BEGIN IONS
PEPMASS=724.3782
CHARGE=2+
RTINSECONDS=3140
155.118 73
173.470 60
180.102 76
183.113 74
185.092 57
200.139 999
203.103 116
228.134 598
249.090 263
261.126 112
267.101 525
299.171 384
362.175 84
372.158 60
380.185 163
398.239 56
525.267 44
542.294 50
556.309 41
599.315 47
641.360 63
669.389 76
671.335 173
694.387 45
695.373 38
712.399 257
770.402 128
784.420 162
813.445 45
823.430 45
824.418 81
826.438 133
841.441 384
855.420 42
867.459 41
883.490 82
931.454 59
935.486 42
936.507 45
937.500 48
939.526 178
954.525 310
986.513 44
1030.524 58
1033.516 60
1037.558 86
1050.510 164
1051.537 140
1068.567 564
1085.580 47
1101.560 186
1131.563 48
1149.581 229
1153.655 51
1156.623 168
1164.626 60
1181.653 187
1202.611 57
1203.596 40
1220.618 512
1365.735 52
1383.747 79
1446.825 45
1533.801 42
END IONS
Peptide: NIAVDKANLEIM(+15.99)T, high, 99%
Modified residues: oxidation on M12 | Chemical formula: C61H106N16O22S | Precursor error: +2.1 ppm | Bonds covered: 10 of 12 | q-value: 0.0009 | Source protein: HLA class II histocompatibility antigen, DR alpha chain (HLA-DRA, P01903) | Residues: 87-99 | Organism: Homo sapiens | Residues whose order the peaks leave open: N1-I2, M12-T13
Peaks accounted for: a2 at 200.139; y2-CH4SO at 203.103; b2 at 228.134; y2-H2O at 249.090; internal IM(+15.99) at 261.126; y2 at 267.101; b3 at 299.171; y3-H2O at 362.175; y3 at 380.185; b4 at 398.239; b6 at 641.360; b7-H2O at 694.387; b7-NH3 at 695.373; b7 at 712.399; b8 at 826.438; y8 at 935.486; b9 at 939.526; y9-CH4SO at 986.513; y9 at 1050.510; b10-NH3 at 1051.537; b10 at 1068.567; y10-CH4SO at 1085.580; y10-H2O at 1131.563; y10 at 1149.581; a11 at 1153.655; y11-CH4SO at 1156.623; b11-NH3 at 1164.626; b11 at 1181.653; y11-H2O at 1202.611; y11-NH3 at 1203.596; y11 at 1220.618

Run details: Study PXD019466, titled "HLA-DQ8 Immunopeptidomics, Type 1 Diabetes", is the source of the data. The sample was sourced from Homo sapiens. Undigested sample; no protease applied. Spectrometer: Orbitrap Fusion.